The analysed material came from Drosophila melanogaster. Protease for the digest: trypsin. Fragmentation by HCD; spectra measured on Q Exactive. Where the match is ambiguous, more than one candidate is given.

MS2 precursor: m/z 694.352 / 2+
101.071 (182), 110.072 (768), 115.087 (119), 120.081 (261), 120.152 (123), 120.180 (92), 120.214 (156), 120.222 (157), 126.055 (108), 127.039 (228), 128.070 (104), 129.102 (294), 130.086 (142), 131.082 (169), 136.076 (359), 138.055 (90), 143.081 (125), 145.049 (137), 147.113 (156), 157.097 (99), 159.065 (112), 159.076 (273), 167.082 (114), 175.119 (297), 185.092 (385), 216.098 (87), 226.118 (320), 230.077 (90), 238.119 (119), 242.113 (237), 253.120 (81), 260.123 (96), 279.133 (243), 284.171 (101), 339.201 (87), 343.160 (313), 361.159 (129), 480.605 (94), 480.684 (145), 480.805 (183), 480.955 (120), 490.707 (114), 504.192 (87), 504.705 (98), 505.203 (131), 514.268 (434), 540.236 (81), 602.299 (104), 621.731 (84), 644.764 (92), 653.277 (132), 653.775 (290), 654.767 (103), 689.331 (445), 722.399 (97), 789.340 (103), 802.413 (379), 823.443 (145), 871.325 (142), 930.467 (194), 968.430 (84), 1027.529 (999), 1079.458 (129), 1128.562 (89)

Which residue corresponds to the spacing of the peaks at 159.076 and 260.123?
A gap of 101.047 fits threonine (T), residue mass 101.048.

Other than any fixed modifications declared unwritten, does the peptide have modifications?
Modifications to report: none.

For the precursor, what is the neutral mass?
1386.689 Da, found by subtracting 1.00728 from the m/z and multiplying the difference by 2.

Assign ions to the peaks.
ion	m/z
y1 +R	175.12
y5	602.30
y6 +S	689.33
y7 +L	802.41
y8 +Q	930.47
y9 +P	1027.53
y9²⁺	514.27
y10 +T	1128.56
b2 +SA	159.08
b3 +T	260.12
b3-H2O	242.11
b4-H2O	343.16
a2	131.08
PQL internal	339.20
Q immonium	101.07

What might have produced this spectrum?
SATTPQLSNQANR
ID confidence: very strong

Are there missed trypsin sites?
None present.

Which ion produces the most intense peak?
The peak at m/z 1027.529 is y9: the last 9 residues (PQLSNQANR), charge 1+.

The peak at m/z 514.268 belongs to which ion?
At m/z 514.268: y9²⁺, corresponding to the last 9 residues (PQLSNQANR), charge 2+.

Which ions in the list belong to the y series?
y1, y5, y6, y7, y8, y9 and y10.